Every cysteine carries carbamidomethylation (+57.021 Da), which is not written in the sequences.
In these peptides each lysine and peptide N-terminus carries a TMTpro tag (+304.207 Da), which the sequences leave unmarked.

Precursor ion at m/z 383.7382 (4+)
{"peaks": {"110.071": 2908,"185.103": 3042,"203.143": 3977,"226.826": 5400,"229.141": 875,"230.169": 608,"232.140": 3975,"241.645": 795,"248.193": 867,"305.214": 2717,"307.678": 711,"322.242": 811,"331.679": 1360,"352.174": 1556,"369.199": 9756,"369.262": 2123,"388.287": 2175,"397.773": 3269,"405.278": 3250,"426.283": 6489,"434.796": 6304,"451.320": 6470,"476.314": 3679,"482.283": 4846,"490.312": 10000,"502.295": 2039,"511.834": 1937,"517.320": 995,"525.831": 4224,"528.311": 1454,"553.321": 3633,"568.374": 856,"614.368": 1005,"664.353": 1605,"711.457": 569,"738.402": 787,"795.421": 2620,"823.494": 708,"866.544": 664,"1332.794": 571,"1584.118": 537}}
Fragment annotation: 232.140 is y2 +GR | 369.199 is y3 +H | 185.103 is y3 2+ | 482.283 is y4 +L | 241.645 is y4 2+ | 553.321 is y5 +A | 738.402 is y7 +GQ | 795.421 is y8 +G | 369.262 is b1 2+ +K | 397.773 is b2 2+ +G | 426.283 is b3 2+ +G | 490.312 is b4 2+ +Q | 525.831 is b5 2+ +A | 352.174 is y3-NH3 | 664.353 is y6-NH3 | 517.320 is b5-NH3 2+ | 110.071 is H immonium | 305.214 is whole tag
Sequence: KGGQALHGR (prob. 0.99)
PTMs: only the fixed ones; Formula: C54[13C]14H116N18[15N]4O17; Share of listed intensity explained: 58%; Backbone bonds with an ion: 7 of 8; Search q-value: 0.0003; Species: Bdellovibrio bacteriovorus; Residues the ladder does not order: G8-R9

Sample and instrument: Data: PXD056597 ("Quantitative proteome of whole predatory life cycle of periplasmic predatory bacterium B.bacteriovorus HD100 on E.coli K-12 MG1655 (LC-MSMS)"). The sample comes from Bdellovibrio bacteriovorus HD100. Protein cleavage by trypsin. Acquisition instrument: Orbitrap Fusion Lumos.